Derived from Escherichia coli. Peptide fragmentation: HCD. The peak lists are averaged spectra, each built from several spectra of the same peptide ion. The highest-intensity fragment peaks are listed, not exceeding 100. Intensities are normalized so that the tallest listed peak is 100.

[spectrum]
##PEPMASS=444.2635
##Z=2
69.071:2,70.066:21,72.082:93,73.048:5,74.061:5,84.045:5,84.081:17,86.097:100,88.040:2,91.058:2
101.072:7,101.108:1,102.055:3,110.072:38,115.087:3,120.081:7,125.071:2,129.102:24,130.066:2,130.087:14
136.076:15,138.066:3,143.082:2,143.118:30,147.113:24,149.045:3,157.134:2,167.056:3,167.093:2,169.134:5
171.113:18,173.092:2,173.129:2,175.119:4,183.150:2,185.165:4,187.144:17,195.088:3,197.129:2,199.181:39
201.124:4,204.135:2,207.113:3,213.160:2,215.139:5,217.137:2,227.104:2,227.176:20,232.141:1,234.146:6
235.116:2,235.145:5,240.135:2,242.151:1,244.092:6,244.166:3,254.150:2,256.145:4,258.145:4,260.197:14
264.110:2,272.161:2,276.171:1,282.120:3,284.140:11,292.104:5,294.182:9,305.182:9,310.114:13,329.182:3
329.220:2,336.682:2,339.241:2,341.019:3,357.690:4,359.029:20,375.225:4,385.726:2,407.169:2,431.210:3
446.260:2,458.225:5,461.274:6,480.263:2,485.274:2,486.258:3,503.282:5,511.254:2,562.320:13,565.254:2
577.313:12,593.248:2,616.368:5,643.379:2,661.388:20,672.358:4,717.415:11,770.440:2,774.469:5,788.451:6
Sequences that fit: {"VATLQDIK": 0.99}
Mods: none
Formula: C39H70N10O13
Intensity explained: 53%
Bonds covered: 7 of 7
Stretches of unproven order: none
Ions assigned:
- 147.11: y1
- 260.20: y2
- 375.23: y3
- 503.28: y4
- 616.37: y5
- 717.42: y6
- 788.45: y7
- 171.11: b2
- 272.16: b3
- 129.10: y1-H2O
- 130.09: y1-NH3
- 485.27: y4-H2O
- 486.26: y4-NH3
- 770.44: y7-H2O
- 385.73: y7-H2O^2+
- 254.15: b3-H2O
- 143.12: a2
- 244.17: a3
- 173.09: internal AT
- 187.14: internal TL-CO
- 197.13: internal TL-H2O
- 215.14: internal TL
- 242.15: internal LQ
- 244.09: internal QD
- 458.23: internal TLQD
- 72.08: imm. V
- 74.06: imm. T
- 84.05: imm. Q-NH3
- 84.08: imm. K-NH3
- 86.10: imm. L/I
- 88.04: imm. D
- 101.07: imm. Q
- 101.11: imm. K